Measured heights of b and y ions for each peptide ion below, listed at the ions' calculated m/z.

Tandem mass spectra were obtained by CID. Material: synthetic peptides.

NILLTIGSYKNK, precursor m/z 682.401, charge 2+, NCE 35
228.134|20 b2
261.156|13 y2
341.218|53 b3
389.251|11 y3
405.229|2 y7(2+)
454.302|12 b4
455.753|9 y8(2+)
512.295|9 y9(2+)
552.314|14 y4
555.350|12 b5
568.837|61 y10(2+)
609.348|7 b11(2+)
625.379|31 y11(2+)
639.346|24 y5
668.434|10 b6
696.367|77 y6
725.456|4 b7
809.452|45 y7
812.488|4 b8
910.499|100 y8
975.551|5 b9
1023.583|61 y9
1103.646|4 b10
1136.667|47 y10
1217.689|16 b11

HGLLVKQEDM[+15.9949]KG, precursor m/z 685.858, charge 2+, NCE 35
195.088|2 b2
204.134|1 y2
308.172|11 b3
324.713|2 b6(2+)
351.170|43 y3
388.742|2 b7(2+)
421.256|15 b4
453.264|1 b8(2+)
466.197|8 y4
510.777|4 b9(2+)
520.324|30 b5
584.295|9 b10(2+)
588.818|4 y10(2+)
595.239|6 y5
617.329|22 y11(2+)
648.419|100 b6
723.298|8 y6
776.478|7 b7
851.393|21 y7
905.520|12 b8
950.461|18 y8
1020.547|88 b9
1063.545|15 y9
1167.583|9 b10
1176.629|11 y10
1233.651|5 y11

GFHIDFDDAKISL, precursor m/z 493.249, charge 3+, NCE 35
171.582|2 b3(2+)
219.134|8 y2
230.660|2 y4(2+)
266.179|2 y5(2+)
285.637|2 b5(2+)
323.692|20 y6(2+)
332.218|4 y3
342.156|2 b3
359.171|12 b6(2+)
381.206|11 y7(2+)
416.685|71 b7(2+)
454.740|11 y8(2+)
455.240|12 b4
460.313|39 y4
474.198|58 b8(2+)
509.717|20 b9(2+)
531.350|38 y5
568.795|1 y10(2+)
570.267|14 b5
573.764|6 b10(2+)
630.306|24 b11(2+)
646.377|54 y6
673.822|100 b12(2+)
710.859|3 y12(2+)
717.336|13 b6
761.404|7 y7
832.362|14 b7
947.389|3 b8
1018.427|2 b9

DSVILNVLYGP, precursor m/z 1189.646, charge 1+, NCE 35
528.303|1 b5
642.346|1 b6
662.351|2 y6
741.414|24 b7
775.435|4 y7
854.498|23 b8
888.519|6 y8
1017.562|100 b9
1074.583|97 b10

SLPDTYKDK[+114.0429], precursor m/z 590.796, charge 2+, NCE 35
490.738|100 y7(2+)
504.278|1 y3
667.341|2 y4
768.389|2 y5
920.436|1 b8
980.468|6 y7

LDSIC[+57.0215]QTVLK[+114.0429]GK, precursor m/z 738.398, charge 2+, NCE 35
229.118|4 b2
316.150|11 b3
429.234|4 b4
446.272|58 y3
524.284|27 y8(2+)
559.356|76 y4
580.826|10 y9(2+)
589.265|6 b5
624.342|75 y10(2+)
636.834|2 b10(2+)
658.425|31 y5
665.345|2 b11(2+)
681.856|33 y11(2+)
717.324|11 b6
759.472|49 y6
818.371|5 b7
887.531|36 y7
917.440|14 b8
1030.524|20 b9
1047.562|100 y8
1160.646|6 y9
1247.678|4 y10
1272.662|48 b10
1329.683|4 b11

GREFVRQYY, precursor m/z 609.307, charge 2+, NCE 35
182.081|12 y1
214.130|18 b2
315.156|18 y4(2+)
343.172|24 b3
345.145|29 y2
364.690|12 y5(2+)
373.209|94 b6(2+)
437.238|71 b7(2+)
473.203|18 y3
490.241|24 b4
518.770|94 b8(2+)
580.796|12 y8(2+)
589.309|71 b5
629.304|53 y4
728.373|94 y5
745.410|35 b6
875.441|88 y6
1004.484|100 y7

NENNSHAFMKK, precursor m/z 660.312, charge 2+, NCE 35
244.093|12 b2
275.208|16 y2
348.638|3 b6(2+)
358.136|6 b3
406.248|22 y3
424.726|6 y7(2+)
457.691|3 b8(2+)
472.179|12 b4
523.211|9 b9(2+)
538.769|100 y9(2+)
553.317|41 y4
559.211|16 b5
587.259|31 b10(2+)
603.290|50 y10(2+)
624.354|47 y5
696.270|19 b6
761.413|22 y6
767.307|25 b7
848.445|34 y7
914.375|31 b8
962.488|22 y8
1045.416|66 b9
1076.531|31 y9
1173.511|56 b10

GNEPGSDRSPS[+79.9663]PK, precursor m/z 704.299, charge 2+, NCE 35
244.166|25 y2
301.114|4 b3
376.179|1 y6(2+)
411.164|7 y3
433.692|3 y7(2+)
455.188|2 b5
477.208|14 y8(2+)
505.719|94 y9(2+)
508.217|13 y4
542.221|3 b6
554.245|100 y10(2+)
582.719|16 b11(2+)
595.249|20 y5
618.766|38 y11(2+)
631.246|7 b12(2+)
657.247|92 b7
675.788|2 y12(2+)
751.350|28 y6
813.349|3 b8
866.377|7 y7
900.381|24 b9
953.409|2 y8
997.433|6 b10
1010.430|11 y9
1107.483|19 y10
1164.432|14 b11
1236.526|7 y11
1261.484|3 b12

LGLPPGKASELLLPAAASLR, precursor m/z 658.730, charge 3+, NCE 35
284.197|5 b3
288.203|1 y2
343.203|26 y7(2+)
375.235|4 y3
381.250|3 b4
399.745|5 y8(2+)
411.248|2 b9(2+)
446.272|7 y4
475.769|2 b10(2+)
512.829|3 y10(2+)
517.309|8 y5
532.311|8 b11(2+)
535.324|2 b6
588.346|37 y6
620.867|1 y12(2+)
645.395|69 b13(2+)
663.419|1 b7
685.399|100 y7
693.921|3 b14(2+)
729.440|7 b15(2+)
764.958|10 b16(2+)
797.470|2 y16(2+)
798.483|14 y8
800.477|8 b17(2+)
843.993|3 b18(2+)
845.996|7 y17(2+)
900.535|2 b19(2+)
911.567|4 y9
931.049|2 y19(2+)
1063.615|1 b11
1176.699|4 b12
1289.783|8 b13

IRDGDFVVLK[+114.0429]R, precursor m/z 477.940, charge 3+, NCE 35
175.119|7 y1
265.674|11 y3(2+)
315.208|56 y4(2+)
352.672|4 b6(2+)
364.742|9 y5(2+)
402.206|33 b7(2+)
417.257|51 y2
438.277|21 y6(2+)
451.740|30 b8(2+)
508.282|8 b9(2+)
530.341|84 y3
557.268|9 b5
629.409|100 y4
659.865|10 y10(2+)
704.336|39 b6
728.478|3 y5
803.405|56 b7
902.473|14 b8
1015.557|2 b9

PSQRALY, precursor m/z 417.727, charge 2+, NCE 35
182.081|36 y1
185.092|12 b2
235.130|4 b4(2+)
270.648|9 b5(2+)
295.165|10 y2
313.151|100 b3
327.190|80 b6(2+)
366.202|2 y3
369.201|1 y6(2+)
469.252|7 b4
522.303|9 y4
540.289|15 b5
650.362|32 y5
653.373|50 b6
737.394|38 y6